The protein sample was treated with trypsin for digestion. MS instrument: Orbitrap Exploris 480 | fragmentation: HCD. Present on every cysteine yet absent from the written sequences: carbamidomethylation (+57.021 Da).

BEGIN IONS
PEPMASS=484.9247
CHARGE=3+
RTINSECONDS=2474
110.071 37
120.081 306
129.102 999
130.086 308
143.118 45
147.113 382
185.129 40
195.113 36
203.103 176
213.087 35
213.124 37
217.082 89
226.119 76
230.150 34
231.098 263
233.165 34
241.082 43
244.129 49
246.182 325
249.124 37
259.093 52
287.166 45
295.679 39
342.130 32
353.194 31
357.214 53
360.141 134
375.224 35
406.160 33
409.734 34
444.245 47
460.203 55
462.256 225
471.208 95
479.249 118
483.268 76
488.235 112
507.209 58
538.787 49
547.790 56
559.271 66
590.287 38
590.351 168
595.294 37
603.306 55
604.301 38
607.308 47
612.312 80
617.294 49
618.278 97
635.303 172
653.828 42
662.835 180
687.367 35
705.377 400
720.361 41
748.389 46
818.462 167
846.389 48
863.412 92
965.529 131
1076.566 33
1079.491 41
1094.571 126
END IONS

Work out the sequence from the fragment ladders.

The 3+ precursor at m/z 484.9247 corresponds to a neutral mass of 1451.752 Da.

The y series goes from the C-terminus, and its starting value is water plus a proton (19.018):
y1 147.113: +128.095 = K
y2 246.182: +99.069 = V
y3 375.224: +129.042 = E
y4 462.256: +87.032 = S
y5 590.351: +128.095 = K
y6 705.377: +115.026 = D
y7 818.462: +113.085 = L/I
y8 965.529: +147.067 = F
y9 1094.571: +129.042 = E
Step from the last y ion to MH+: 358.19 = an unassigned stretch

b series | from N-terminus | start H+ (1.007):
b2 230.150: +229.143 = a mass that would fit K + T
b4 488.235: +258.085 = a gap consistent with E + E
b5 635.303: +147.068 = F
b6 748.389: +113.086 = L/I
b7 863.412: +115.023 = D

Joining the ladders at b 230.150 and y 1094.571: 129.05 = E

Result: [229.143 Da]EEFLDKSEVK, incomplete where a mass is shown. L is written for L/I.

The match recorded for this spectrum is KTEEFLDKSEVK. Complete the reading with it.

- KT: calculated 229.143, observed 229.143
Calculated mass 1451.751 Da; observed 1451.752 Da.

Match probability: 99%
Identified fragments: immonium F (120.081) | y(1)-H2O (129.102) | y(1)-NH3 (130.086) | y(1) (147.113) | int TE-CO (203.103) | int TE-H2O (213.087) | b(2)-NH3 (213.124) | int SE (217.082) | b(2) (230.150) | int TE (231.098) | int EE-H2O (241.082) | int DK (244.129) | y(2) (246.182) | int EE (259.093) | y(5)-NH3++ (287.166) | y(5)++ (295.679) | int TEE-H2O (342.130) | y(6)++ (353.194) | y(3)-H2O (357.214) | int TEE (360.141) | y(3) (375.224) | int EEF (406.160) | y(7)++ (409.734) | y(4)-H2O (444.245) | int DKSE (460.203) | y(4) (462.256) | b(4)-NH3 (471.208) | prec-NH3+++ (479.249) | y(8)++ (483.268) | b(4) (488.235) | int TEEF (507.209) | y(9)-H2O++ (538.787) | y(9)++ (547.790) | y(5) (590.351) | b(10)-H2O++ (595.294) | y(10)-H2O++ (603.306) | b(10)++ (604.301) | a(5) (607.308) | y(10)++ (612.312) | b(5)-H2O (617.294) | b(5)-NH3 (618.278) | b(5) (635.303) | b(11)++ (653.828) | y(11)++ (662.835) | y(6)-H2O (687.367) | y(6) (705.377) | b(6) (748.389) | y(7) (818.462) | b(7)-NH3 (846.389) | b(7) (863.412) | y(8) (965.529) | y(9)-H2O (1076.566) | y(9) (1094.571)